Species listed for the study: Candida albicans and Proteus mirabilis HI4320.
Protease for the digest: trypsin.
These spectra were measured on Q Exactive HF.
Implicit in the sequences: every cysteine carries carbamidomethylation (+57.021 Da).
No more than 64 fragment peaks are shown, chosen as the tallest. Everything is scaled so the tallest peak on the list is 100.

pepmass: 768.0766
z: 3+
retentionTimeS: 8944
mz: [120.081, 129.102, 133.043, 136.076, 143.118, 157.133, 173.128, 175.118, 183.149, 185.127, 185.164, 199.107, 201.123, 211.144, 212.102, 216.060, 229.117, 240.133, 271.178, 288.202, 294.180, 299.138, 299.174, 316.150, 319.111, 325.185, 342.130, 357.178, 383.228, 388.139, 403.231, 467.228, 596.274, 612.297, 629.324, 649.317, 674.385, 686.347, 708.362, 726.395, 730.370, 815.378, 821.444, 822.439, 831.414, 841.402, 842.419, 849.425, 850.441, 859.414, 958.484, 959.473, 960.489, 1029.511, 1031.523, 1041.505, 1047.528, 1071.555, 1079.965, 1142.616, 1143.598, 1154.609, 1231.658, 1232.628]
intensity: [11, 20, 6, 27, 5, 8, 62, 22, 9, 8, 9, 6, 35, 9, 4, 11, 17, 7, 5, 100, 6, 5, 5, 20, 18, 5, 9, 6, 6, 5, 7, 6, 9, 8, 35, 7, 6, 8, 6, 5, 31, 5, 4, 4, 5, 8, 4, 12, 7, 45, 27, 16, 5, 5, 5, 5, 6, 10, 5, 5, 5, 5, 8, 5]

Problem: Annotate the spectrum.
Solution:
175.118: y1
288.202: y2
403.231: y3
629.324: y5
730.370: y6
859.414: y7
958.484: y8
1071.555: y9
1142.616: y10
201.123: b2
316.150: b3
849.425: b7
1047.528: b9
1231.658: b11
271.178: y2-NH3
612.297: y5-NH3
357.178: y6-NH3++
841.402: y7-H2O
831.414: b7-H2O
1029.511: b9-H2O
1143.598: b10-NH3
173.128: a2
821.444: a7
157.133: int LA-CO
185.127: int LA
199.107: int PT
229.117: int ID
342.130: int PED
383.228: int PTLA
136.076: imm Y

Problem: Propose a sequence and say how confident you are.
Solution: SIDIEKYPTLALVETPEDLR
Assignment confidence: secure

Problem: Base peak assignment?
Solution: The m/z 288.202 peak is y2, meaning the last 2 residues (LR), charge 1+.

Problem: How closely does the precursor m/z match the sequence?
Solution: Calculation gives m/z 768.0774, hence an error of -1.1 ppm.